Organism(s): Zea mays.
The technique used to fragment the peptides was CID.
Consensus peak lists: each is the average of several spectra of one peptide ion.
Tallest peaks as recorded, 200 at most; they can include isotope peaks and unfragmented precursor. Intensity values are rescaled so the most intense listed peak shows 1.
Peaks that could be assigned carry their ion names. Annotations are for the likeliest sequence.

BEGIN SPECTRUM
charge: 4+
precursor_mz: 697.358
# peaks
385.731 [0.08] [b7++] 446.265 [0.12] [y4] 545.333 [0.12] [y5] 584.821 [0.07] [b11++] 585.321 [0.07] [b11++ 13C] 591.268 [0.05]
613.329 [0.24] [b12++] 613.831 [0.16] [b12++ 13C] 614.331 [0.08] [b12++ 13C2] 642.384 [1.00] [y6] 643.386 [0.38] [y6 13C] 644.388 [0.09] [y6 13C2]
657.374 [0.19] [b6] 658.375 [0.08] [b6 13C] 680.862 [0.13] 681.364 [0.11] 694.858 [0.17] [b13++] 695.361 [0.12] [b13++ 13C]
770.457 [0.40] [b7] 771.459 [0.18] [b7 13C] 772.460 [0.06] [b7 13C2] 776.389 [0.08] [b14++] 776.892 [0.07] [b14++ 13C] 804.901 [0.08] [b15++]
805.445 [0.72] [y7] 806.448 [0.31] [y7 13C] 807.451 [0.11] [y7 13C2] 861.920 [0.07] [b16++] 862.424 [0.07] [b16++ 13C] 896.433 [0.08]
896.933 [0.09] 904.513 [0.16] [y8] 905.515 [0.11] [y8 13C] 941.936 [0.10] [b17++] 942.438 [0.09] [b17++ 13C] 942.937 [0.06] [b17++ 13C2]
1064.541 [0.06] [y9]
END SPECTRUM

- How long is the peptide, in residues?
  It has 25 residues.

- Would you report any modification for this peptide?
  Yes. To be listed: carbamidomethylation on C17.

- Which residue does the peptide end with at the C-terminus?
  That is arginine (R).

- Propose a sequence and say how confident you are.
    HLLHGVLPSVDGYYGNC(+57.02)VYPVGITR	confident

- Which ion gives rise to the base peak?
  The m/z 642.384 peak is y6, meaning the last 6 residues (PVGITR), charge 1+.

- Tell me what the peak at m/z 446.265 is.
  m/z: 446.265 | Ion: y4 | Description: the last 4 residues (GITR), charge 1+

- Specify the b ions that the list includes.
  b6, b7, b11, b12, b13, b14, b15, b16 and b17.

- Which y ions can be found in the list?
  y4, y5, y6, y7, y8 and y9.